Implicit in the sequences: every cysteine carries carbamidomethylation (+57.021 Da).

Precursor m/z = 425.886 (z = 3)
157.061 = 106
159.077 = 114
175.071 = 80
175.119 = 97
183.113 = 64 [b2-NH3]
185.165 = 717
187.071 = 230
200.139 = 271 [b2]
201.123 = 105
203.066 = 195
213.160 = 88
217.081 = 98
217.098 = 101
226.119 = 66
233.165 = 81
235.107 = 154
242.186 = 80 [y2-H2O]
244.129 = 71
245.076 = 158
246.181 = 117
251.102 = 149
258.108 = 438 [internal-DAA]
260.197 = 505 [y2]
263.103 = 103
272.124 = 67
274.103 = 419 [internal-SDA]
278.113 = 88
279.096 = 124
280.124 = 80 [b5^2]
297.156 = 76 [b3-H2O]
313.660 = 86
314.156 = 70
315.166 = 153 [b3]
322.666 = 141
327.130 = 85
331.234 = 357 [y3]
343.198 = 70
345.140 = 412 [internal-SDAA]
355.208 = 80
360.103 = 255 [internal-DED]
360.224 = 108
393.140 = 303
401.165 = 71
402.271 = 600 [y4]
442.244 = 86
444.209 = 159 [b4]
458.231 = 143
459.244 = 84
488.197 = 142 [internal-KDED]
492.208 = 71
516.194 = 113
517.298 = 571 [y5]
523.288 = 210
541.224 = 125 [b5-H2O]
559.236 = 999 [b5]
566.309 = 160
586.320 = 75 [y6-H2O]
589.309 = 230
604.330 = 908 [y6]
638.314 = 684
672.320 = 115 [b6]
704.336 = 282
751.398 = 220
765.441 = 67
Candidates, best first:
* AKDEDLSDAALK [almost certain]
PTMs: none
Molecular formula: C53H90N14O22
Calculated mass: 1274.6354 Da
Bond coverage: 9 of 11
Protein match: Large ribosomal subunit protein bL28 (rpmB, Q5LUS9)
Observed mass: 1274.636 Da
Further peaks fit a co-eluting peptide: VIDYNVK, charge 2, m/z 425.74; its peaks: b2 213.160, y2 246.181, y3 360.224, y4 523.288, y5 638.314, y6 751.398

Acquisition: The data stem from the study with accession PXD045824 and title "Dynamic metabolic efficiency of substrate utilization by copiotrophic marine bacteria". The study covers Alteromonas macleodii and Ruegeria pomeroyi DSS-3. Conditions of this sample: strain: DSS-3; material: cells; medium: acetate. Proteins were digested with trypsin. The mass spectrometer was Orbitrap Fusion.